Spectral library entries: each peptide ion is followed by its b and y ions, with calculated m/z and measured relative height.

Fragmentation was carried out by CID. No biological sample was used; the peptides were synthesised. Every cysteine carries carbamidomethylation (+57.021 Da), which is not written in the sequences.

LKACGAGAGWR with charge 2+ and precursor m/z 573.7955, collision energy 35
905.405: 100% y_9
834.368: 34% y_8
517.253: 25% y_10 2+
674.337: 19% y_7
546.278: 15% y_5
242.186: 14% b_2
313.223: 6% b_3
418.220: 6% y_3
617.315: 6% y_6
473.254: 5% b_4
601.313: 5% b_6
729.371: 4% b_8
972.472: 4% b_10
361.198: 3% y_2
489.257: 3% y_4
530.276: 2% b_5
658.334: 2% b_7
175.119: 1% y_1
786.393: 1% b_9

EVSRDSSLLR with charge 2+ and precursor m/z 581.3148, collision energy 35
516.793: 100% y_9 2+
575.351: 64% y_5
987.511: 44% b_9
690.378: 28% y_6
587.278: 25% b_5
874.427: 25% b_8
175.119: 15% y_1
472.251: 11% b_4
488.319: 8% y_4
401.287: 5% y_3
423.743: 5% y_7 2+
467.259: 5% y_8 2+
761.342: 5% b_7
288.203: 3% y_2
674.310: 3% b_6
846.479: 3% y_7

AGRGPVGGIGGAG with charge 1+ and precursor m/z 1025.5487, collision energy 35
897.490: 100% y_11
741.389: 93% y_10
950.517: 77% b_12
684.367: 38% y_9
879.480: 35% b_11
538.310: 28% b_6
595.331: 27% b_7
822.458: 27% b_10
652.353: 26% b_8
488.246: 21% y_7
765.437: 19% b_9
954.512: 18% y_12
342.188: 16% b_4
439.241: 7% b_5
431.225: 4% y_6
285.167: 2% b_3
374.203: 2% y_5
587.315: 2% y_8

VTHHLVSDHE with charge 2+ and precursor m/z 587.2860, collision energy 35
487.178: 100% y_4
836.390: 37% y_7
513.759: 34% b_9 2+
699.331: 21% y_6
889.453: 18% b_8
687.394: 16% b_6
285.119: 12% y_2
537.752: 11% y_9 2+
418.698: 8% y_7 2+
475.241: 8% b_4
338.182: 7% b_3
973.449: 7% y_8
400.146: 5% y_3
387.716: 1% b_7 2+
445.230: 1% b_8 2+
1026.512: 1% b_9

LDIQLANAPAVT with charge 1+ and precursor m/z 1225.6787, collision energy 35
1106.620: 100% b_11
839.462: 83% b_8
1007.552: 9% b_10
768.425: 6% b_7
654.382: 5% b_6
572.304: 3% y_6
643.341: 3% y_7
756.425: 3% y_8
387.224: 1% y_4
470.261: 1% b_4
583.345: 1% b_5
884.484: 1% y_9
936.515: 1% b_9

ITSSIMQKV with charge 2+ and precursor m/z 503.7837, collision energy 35
792.428: 100% y_7
215.139: 28% b_2
445.244: 21% b_8 2+
246.181: 17% y_2
761.386: 15% b_7
893.476: 12% y_8
705.396: 10% y_6
889.481: 10% b_8
374.240: 9% y_3
389.203: 7% b_4
618.364: 7% y_5
633.328: 5% b_6
396.718: 4% y_7 2+
447.242: 3% y_8 2+
353.202: 2% y_6 2+

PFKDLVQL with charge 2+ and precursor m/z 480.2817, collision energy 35
414.734: 100% b_7 2+
700.403: 67% b_6
715.435: 33% y_6
260.160: 21% y_2
359.229: 16% y_3
601.334: 14% b_5
862.503: 14% y_7
472.313: 13% y_4
245.128: 10% b_2
828.461: 10% b_7
373.223: 8% b_3
350.705: 7% b_6 2+
488.250: 7% b_4
358.221: 2% y_6 2+
587.340: 2% y_5
301.171: 1% b_5 2+

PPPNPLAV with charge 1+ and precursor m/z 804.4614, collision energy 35
707.409: 100% y_7
610.356: 33% y_6
687.382: 30% b_7
406.208: 27% b_4
399.260: 23% y_4
616.345: 9% b_6
503.261: 3% b_5
513.303: 2% y_5
292.166: 1% b_3

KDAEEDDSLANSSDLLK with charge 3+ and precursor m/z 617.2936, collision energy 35
776.415: 100% y_7
537.733: 76% b_10 2+
847.452: 67% y_8
852.384: 61% b_16 2+
594.754: 55% b_11 2+
1003.421: 49% b_9
795.842: 44% b_15 2+
638.270: 43% b_12 2+
488.308: 41% y_4
662.372: 41% y_6
575.340: 40% y_5
502.214: 39% b_9 2+
890.337: 39% b_8
424.230: 22% y_8 2+
573.251: 18% b_5
581.801: 17% y_11 2+
768.357: 16% y_14 2+
373.281: 15% y_3
681.786: 15% b_13 2+
1074.459: 15% b_10
388.711: 13% y_7 2+
524.288: 13% y_10 2+
480.772: 10% y_9 2+
444.209: 9% b_4
445.672: 8% b_8 2+
703.836: 8% y_13 2+
803.876: 8% y_15 2+
861.389: 8% y_16 2+
739.300: 7% b_14 2+
260.197: 6% y_2
688.278: 6% b_6
803.305: 6% b_7
639.315: 5% y_12 2+
187.144: 3% y_3 2+
288.174: 3% y_5 2+
244.129: 2% b_2
344.643: 2% b_6 2+
402.156: 2% b_7 2+
960.536: 2% y_9
315.166: 1% b_3
331.690: 1% y_6 2+
1047.568: 1% y_10

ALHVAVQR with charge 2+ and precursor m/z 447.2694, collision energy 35
355.209: 100% y_6 2+
473.283: 29% y_4
572.352: 29% y_5
322.187: 19% b_3
421.256: 15% b_4
402.246: 7% y_3
237.145: 6% y_4 2+
709.410: 6% y_6
175.119: 5% y_1
303.178: 5% y_2
492.293: 5% b_5
411.751: 4% y_7 2+
719.420: 3% b_7
591.361: 2% b_6
211.132: 1% b_4 2+
286.679: 1% y_5 2+

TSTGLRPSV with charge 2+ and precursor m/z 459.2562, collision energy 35
729.425: 100% y_7
628.378: 63% y_6
365.216: 58% y_7 2+
616.341: 58% b_6
302.171: 53% y_3
189.087: 32% b_2
571.356: 21% y_5
400.717: 16% b_8 2+
347.156: 5% b_4

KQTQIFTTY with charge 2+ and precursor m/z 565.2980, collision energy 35
599.351: 100% b_5
531.245: 81% y_4
948.515: 76% b_8
746.420: 74% b_6
847.467: 63% b_7
283.129: 38% y_2
384.177: 38% y_3
474.761: 22% b_8 2+
182.081: 21% y_1
486.267: 20% b_4
644.329: 20% y_5
873.435: 7% y_7
772.388: 6% y_6
358.208: 4% b_3
257.161: 3% b_2
424.237: 2% b_7 2+
243.637: 1% b_4 2+

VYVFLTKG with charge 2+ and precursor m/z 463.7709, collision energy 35
664.403: 100% y_6
426.255: 72% b_7 2+
263.139: 58% b_2
565.334: 47% y_5
362.207: 21% b_3
418.266: 16% y_4
723.408: 15% b_6
622.360: 11% b_5
305.182: 6% y_3
509.276: 6% b_4
827.466: 6% y_7
204.134: 3% y_2
332.705: 3% y_6 2+
414.237: 1% y_7 2+